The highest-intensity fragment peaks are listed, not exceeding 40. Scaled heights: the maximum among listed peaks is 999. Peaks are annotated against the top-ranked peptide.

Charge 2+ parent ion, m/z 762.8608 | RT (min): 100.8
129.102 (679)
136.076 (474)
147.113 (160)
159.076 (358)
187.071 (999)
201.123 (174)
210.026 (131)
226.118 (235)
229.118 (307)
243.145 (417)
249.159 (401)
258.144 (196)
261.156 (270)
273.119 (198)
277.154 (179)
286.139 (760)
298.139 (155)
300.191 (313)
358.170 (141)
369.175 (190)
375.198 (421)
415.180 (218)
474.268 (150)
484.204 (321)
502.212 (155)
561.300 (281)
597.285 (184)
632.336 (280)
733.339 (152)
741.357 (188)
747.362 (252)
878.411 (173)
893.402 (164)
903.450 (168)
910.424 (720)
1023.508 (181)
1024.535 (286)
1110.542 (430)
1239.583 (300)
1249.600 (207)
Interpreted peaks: 261.156 -> y2+; 375.198 -> y3+; 474.268 -> y4+; 561.300 -> y5+; 632.336 -> y6+; 747.362 -> y7+; 910.424 -> y8+; 1023.508 -> y9+; 1110.542 -> y10+; 1239.583 -> y11+; 187.071 -> b2+; 286.139 -> b3+; 415.180 -> b4+; 502.212 -> b5+; 243.145 -> y2-H2O+; 358.170 -> y3-NH3+; 484.204 -> b5-H2O+; 597.285 -> b6-H2O+; 159.076 -> a2+; 258.144 -> a3+; 201.123 -> internal-SI; 229.118 -> internal-VE; 249.159 -> internal-IY-CO; 277.154 -> internal-IY; 136.076 -> Imm-Y
Likeliest peptide: DAVESIYDASVNKN (very strong)
Molecular formula: C64H101N17O26
Calculated monoisotopic mass: 1523.7104 Da
Mass error: -2.2 ppm
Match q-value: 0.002
From protein: Fructose-bisphosphate aldolase class 1 (fda, P67472)
Position in protein: 283-296
Measured neutral mass: 1523.707 Da
Cleavage: one end was not made by the enzyme
Order not fixed by the main ion series: D1-A2, K13-N14

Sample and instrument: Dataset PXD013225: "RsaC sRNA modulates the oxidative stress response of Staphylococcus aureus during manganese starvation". Species sampled: Staphylococcus aureus. Cytoplasmic protein extracts from cells grown 6 h, trypsin digestion, label-free spectral count nanoLC-MS/MS (TripleTOF 5600 or Q Exactive), in triplicate. Sample conditions: material: cytoplasmic proteins; method: label-free nanoLC-MS/MS. Digested with trypsin.